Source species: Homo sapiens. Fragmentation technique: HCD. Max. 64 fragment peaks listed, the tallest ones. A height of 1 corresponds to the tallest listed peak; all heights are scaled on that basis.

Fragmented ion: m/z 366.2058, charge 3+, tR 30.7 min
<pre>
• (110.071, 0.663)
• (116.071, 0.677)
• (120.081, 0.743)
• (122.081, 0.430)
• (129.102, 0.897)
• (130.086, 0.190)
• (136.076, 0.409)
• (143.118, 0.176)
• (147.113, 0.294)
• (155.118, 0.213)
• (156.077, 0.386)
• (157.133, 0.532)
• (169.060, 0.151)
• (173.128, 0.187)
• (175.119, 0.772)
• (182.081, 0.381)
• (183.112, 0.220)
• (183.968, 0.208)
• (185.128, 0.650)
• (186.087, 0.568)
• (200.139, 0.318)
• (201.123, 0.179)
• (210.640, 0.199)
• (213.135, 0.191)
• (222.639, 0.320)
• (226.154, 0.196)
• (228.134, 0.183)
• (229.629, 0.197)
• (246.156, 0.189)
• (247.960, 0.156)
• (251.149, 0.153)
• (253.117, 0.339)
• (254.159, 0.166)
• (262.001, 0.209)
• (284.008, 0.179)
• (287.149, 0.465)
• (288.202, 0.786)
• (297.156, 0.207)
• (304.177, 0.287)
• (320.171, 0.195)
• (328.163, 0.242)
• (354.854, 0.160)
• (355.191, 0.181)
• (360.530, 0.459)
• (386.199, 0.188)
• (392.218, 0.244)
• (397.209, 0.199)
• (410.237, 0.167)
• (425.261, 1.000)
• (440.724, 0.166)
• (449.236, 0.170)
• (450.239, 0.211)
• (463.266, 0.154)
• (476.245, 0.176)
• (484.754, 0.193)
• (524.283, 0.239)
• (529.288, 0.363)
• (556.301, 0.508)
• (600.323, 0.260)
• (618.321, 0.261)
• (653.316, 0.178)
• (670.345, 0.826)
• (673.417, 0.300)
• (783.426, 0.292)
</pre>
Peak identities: 175.12 y1, 288.20 y2, 425.26 y3, 213.14 y3^2, 556.30 y4, 670.35 y5, 783.43 y6, 392.22 y6^2, 449.24 y7^2, 484.75 y8^2, 200.14 b2, 653.32 y5-NH3, 440.72 y7-NH3^2, 476.25 y8-NH3^2, 183.11 b2-NH3, 297.16 b3-NH3, 410.24 b4-NH3, 524.28 b5-NH3, 328.16 b6-NH3^2, 360.53 precursor-NH3^3, 110.07 imm(H)
Top hit: KANLNMHLR
Confidence in the match: firm, 99%
Alternative assignments: none
Chemical formula: C46H81N17O12S
Calculated monoisotopic mass: 1095.5971 Da
Mass error: -1.4 ppm
Protein: Zinc finger and BTB domain-containing protein 48 (ZBTB48, P10074)
Residues: 477-485
Observed mass: 1095.596 Da
Order not fixed by the main ion series: none